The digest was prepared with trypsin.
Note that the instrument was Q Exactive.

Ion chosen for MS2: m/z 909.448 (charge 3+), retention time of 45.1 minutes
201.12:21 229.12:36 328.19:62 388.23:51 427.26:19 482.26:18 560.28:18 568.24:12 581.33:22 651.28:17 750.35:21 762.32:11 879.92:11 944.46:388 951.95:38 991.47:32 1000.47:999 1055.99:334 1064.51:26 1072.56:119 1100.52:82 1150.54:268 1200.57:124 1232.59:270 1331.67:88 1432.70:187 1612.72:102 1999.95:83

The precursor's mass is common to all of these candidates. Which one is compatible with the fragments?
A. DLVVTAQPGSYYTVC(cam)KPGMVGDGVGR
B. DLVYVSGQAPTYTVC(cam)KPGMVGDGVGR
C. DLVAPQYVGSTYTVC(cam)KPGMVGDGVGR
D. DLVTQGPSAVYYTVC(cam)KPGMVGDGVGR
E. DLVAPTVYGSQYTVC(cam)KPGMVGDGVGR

Answer: A
b and y ion matches: 16 for A, 9 for B, 9 for C, 10 for D and 9 for E.

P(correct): 99%
Identified fragments:
y4	388.23
y6	560.28
y10	944.46
y11	1072.56
y12	1232.59
y13	1331.67
y14	1432.70
y16++	879.92
y18++	951.95
y19	1999.95
y19++	1000.47
y20++	1064.51
y22++	1150.54
b2	229.12
b3	328.19
b4	427.26
y19-H2O++	991.47
y20-NH3++	1055.99
b6-H2O	581.33
a2	201.12
int PGSYY	568.24